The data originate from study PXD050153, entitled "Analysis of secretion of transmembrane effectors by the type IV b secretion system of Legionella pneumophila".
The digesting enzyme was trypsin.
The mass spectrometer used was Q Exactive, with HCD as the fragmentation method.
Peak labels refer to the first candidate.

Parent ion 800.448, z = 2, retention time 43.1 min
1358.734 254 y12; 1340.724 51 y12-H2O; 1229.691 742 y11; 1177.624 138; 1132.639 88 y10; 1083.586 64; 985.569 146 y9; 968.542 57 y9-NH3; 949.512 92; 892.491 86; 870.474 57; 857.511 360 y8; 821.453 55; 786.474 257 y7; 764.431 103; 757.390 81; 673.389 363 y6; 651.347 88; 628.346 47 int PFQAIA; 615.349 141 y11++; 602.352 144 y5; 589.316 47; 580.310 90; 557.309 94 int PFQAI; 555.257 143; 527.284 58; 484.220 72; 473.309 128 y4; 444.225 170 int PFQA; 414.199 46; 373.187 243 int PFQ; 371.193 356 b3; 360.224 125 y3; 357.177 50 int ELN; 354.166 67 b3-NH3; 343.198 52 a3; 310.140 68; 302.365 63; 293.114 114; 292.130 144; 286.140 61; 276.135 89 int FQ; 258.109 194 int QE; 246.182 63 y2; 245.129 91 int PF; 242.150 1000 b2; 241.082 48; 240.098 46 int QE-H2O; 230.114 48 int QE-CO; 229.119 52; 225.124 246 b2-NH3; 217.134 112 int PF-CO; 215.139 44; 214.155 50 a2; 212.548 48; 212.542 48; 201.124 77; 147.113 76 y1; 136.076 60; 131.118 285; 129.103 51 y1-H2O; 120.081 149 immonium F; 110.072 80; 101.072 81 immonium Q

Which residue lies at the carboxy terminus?
Lysine (K)

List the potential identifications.
IQEPFQAIAELNVK [very likely]

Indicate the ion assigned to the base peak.
The ion b2 accounts for m/z 242.150: the first 2 residues (IQ), charge 1+.

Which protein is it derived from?
Phasin family protein (JBK99_07260, A0AAN5Q3Q8), residues 37 to 50 (other genes whose proteins hold it: 4).

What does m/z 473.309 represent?
m/z 473.309 = y4; the last 4 residues (LNVK), charge 1+.